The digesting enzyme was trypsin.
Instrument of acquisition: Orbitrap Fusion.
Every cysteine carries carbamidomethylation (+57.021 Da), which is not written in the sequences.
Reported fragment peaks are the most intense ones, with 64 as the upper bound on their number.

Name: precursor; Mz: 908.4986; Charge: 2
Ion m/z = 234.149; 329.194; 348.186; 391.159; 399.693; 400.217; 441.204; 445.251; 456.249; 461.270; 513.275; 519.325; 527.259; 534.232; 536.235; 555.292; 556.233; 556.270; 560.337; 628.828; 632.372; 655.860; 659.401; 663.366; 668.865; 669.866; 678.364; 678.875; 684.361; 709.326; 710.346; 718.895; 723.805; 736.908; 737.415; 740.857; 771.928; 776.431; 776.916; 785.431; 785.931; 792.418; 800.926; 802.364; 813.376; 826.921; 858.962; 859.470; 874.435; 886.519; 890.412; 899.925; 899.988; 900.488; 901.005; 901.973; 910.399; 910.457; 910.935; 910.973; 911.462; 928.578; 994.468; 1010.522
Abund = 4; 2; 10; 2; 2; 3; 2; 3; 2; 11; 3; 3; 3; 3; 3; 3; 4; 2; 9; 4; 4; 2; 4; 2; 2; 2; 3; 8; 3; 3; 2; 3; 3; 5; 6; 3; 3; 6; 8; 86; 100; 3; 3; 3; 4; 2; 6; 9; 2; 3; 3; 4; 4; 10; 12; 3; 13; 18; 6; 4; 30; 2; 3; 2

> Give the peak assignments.
234.149: y2, 348.186: y3, 461.270: y4, 560.337: y5, 659.401: y6, 886.519: y8, 736.908: y13(2+), 785.431: y14(2+), 858.962: y15(2+), 445.251: b4, 802.364: b7, 628.828: b11(2+), 678.364: b12(2+), 776.431: y14-H2O(2+), 776.916: y14-NH3(2+), 555.292: b5-H2O, 556.270: b5-NH3, 669.866: b12-NH3(2+), 826.921: b15-NH3(2+), 899.988: precursor-NH3(2+), 441.204: PTQN internal, 556.233: PTQND internal, 737.415: y13(2+) M+1, 785.931: y14(2+) M+1, 859.470: y15(2+) M+1

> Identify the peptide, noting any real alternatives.
VFPTQNDKNLVVINSK
Match probability: 0.99

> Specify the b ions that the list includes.
b4, b7, b11 and b12.